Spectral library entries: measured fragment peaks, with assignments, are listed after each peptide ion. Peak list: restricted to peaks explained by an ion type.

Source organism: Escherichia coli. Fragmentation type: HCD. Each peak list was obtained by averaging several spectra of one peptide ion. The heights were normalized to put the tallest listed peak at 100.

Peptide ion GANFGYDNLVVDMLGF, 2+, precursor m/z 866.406
> 120.081 / 100 <F immonium>
> 129.066 / 21 <b2>
> 136.076 / 66 <Y immonium>
> 143.118 / 7 <internal LG-CO>
> 166.086 / 77 <y1>
> 171.113 / 27 <internal LG>
> 187.107 / 6 <internal VD-CO>
> 199.144 / 6 <internal VV>
> 215.102 / 23 <internal VD>
> 217.137 / 18 <internal ML-CO>
> 219.079 / 23 <internal DM-CO>
> 223.108 / 79 <y2>
> 228.134 / 9 <internal NL>
> 243.109 / 43 <b3>
> 245.131 / 19 <internal ML>
> 247.075 / 51 <internal DM>
> 314.171 / 29 <internal VVD>
> 336.192 / 27 <y3>
> 343.162 / 19 <internal DNL>
> 346.143 / 30 <internal VDM>
> 360.158 / 20 <internal DML>
> 362.181 / 15 <a4>
> 390.176 / 12 <b4>
> 417.181 / 9 <internal DMLG>
> 442.229 / 14 <internal DNLV>
> 459.226 / 35 <internal VDML>
> 593.236 / 12 <b6-NH3>
> 610.262 / 8 <b6>
> 839.333 / 10 <b8>
> 935.385 / 41 <b9-NH3>
> 952.413 / 26 <b9>
> 1034.457 / 27 <b10-NH3>
> 1051.488 / 21 <b10>
> 1265.574 / 26 <b12>
Confidence: 0.99

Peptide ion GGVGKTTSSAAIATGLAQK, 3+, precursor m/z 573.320
> 129.103 / 55 <y1-H2O>
> 130.087 / 12 <y1-NH3>
> 145.098 / 5 <internal AT-CO>
> 147.114 / 22 <y1>
> 173.093 / 6 <internal AT>
> 186.125 / 11 <a3>
> 200.105 / 5 <internal AQ>
> 214.120 / 6 <b3>
> 257.163 / 9 <y2-H2O>
> 258.146 / 13 <y2-NH3>
> 272.163 / 5 <internal TGL>
> 275.174 / 13 <y2>
> 346.211 / 21 <y3>
> 379.198 / 6 <b9-H2O++>
> 392.245 / 6 <y8-H2O++>
> 399.238 / 6 <b5>
> 414.717 / 15 <b10-H2O++>
> 423.722 / 11 <b10++>
> 450.236 / 6 <b11-H2O++>
> 459.300 / 6 <y4>
> 516.319 / 38 <y5>
> 617.367 / 65 <y6>
> 670.394 / 19 <y7-H2O>
> 671.385 / 9 <y7-H2O isotope>
> 688.404 / 100 <y7>
> 757.388 / 15 <b9-H2O>
> 775.399 / 14 <b9>
> 776.392 / 6 <b9 isotope>
> 783.478 / 6 <y8-H2O>
> 801.490 / 26 <y8>
> 828.426 / 7 <b10-H2O>
> 846.437 / 32 <b10>
> 872.526 / 11 <y9>
> 899.466 / 13 <b11-H2O>
> 917.475 / 83 <b11>
Confidence: 0.99

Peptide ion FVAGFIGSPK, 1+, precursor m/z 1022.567
> 86.097 / 32 <L/I immonium>
> 120.081 / 37 <F immonium>
> 147.112 / 19 <y1>
> 219.150 / 18 <a2>
> 244.166 / 100 <y2>
> 276.134 / 24 <internal AGF>
> 331.198 / 37 <y3>
> 370.208 / 28 <y4-H2O>
> 388.219 / 64 <y4>
> 501.301 / 68 <y5>
> 705.391 / 19 <y7>
> 1004.558 / 28 <p-H2O>
Confidence: 0.99